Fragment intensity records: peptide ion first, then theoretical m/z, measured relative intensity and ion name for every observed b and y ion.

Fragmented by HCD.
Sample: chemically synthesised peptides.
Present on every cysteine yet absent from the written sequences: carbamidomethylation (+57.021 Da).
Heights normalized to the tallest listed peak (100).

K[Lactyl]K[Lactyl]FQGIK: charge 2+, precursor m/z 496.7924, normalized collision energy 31
147.113 83 y1
260.197 12 y2
296.676 1 y5^2+
317.218 40 y3
338.687 3 b4^2+
367.198 6 b5^2+
396.734 2 y6^2+
401.239 37 b2
423.740 1 b6^2+
445.277 16 y4
548.308 13 b3
592.345 100 y5
676.366 7 b4
733.388 14 b5
792.461 47 y6
846.472 9 b6

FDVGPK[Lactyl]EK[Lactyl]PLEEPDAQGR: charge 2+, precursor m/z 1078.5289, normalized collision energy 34
175.119 14 y1
232.140 5 y2
431.236 12 y4
643.316 26 y6
772.358 12 y7
869.436 11 y14^2+
901.401 14 y8
1014.485 8 y9
1045.520 5 b8
1111.538 100 y10
1311.654 32 y11
1440.697 15 y12
1640.813 5 y13

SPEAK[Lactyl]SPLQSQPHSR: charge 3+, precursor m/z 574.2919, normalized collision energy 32
175.119 13 y1
185.092 32 b2
200.109 4 y3^2+
248.635 15 y4^2+
262.151 14 y2
293.148 4 b5^2+
314.135 24 b3
336.664 2 b6^2+
356.180 5 y6^2+
385.190 22 b7^2+
399.210 7 y3
420.210 3 y7^2+
441.732 6 b8^2+
476.752 2 y8^2+
496.263 100 y4
505.761 3 b9^2+
525.278 16 y9^2+
549.277 4 b10^2+
568.794 23 y10^2+
585.288 25 b5
624.321 13 y5
668.852 6 y11^2+
672.320 25 b6
704.371 10 y12^2+
711.353 45 y6
768.892 1 y13^2+
769.373 8 b7
817.418 5 y14^2+
839.412 37 y7
882.457 10 b8
952.496 3 y8
1010.515 1 b9
1049.549 18 y9
1136.581 6 y10
1336.697 1 y11
1407.734 1 y12

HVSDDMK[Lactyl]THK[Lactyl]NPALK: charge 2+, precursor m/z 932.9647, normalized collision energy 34
147.113 10 y1
237.135 100 b2
260.197 16 y2
324.167 4 b3
331.234 7 y3
428.287 59 y4
439.194 7 b4
542.330 19 y5
554.221 15 b5
662.304 10 b10^2+
685.261 7 b6
719.325 38 b11^2+
742.446 11 y6
767.851 11 b12^2+
803.370 16 b13^2+
814.901 5 y13^2+
859.912 4 b14^2+
879.505 13 y7
885.377 12 b7
980.552 15 y8
986.425 12 b8
1123.484 9 b9
1180.668 9 y9
1311.709 9 y10
1323.600 12 b10
1426.736 7 y11
1437.643 16 b11
1628.795 38 y13
1727.863 5 y14

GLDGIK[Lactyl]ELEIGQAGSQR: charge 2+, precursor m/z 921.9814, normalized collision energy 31
171.113 31 b2
175.119 83 y1
286.140 34 b3
303.178 10 y2
343.161 62 b4
390.210 6 y3
447.231 22 y4
456.245 26 b5
473.241 9 y9^2+
514.269 6 b9^2+
518.268 36 y5
646.327 20 y6
703.348 100 y7
750.904 3 y13^2+
785.404 6 b7
816.432 78 y8
898.488 21 b8
945.475 52 y9
1027.531 8 b9
1058.559 53 y10
1187.601 64 y11
1387.718 42 y12
1396.732 4 b13
1500.802 13 y13

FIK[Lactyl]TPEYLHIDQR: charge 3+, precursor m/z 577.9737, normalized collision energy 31
175.119 31 y1
261.160 27 b2
266.148 4 y4^2+
303.178 100 y2
334.677 12 y5^2+
394.713 1 b6^2+
418.204 14 y3
461.276 19 b3
472.751 7 y7^2+
531.289 24 y4
537.272 7 y8^2+
562.324 5 b4
585.799 70 y9^2+
636.323 30 y10^2+
668.347 33 y5
715.372 1 b11^2+
736.381 11 y11^2+
779.401 3 b12^2+
781.432 14 y6
788.419 4 b6
792.923 2 y12^2+
944.495 18 y7
951.482 3 b7
1064.566 1 b8
1073.537 3 y8
1170.590 35 y9
1271.638 3 y10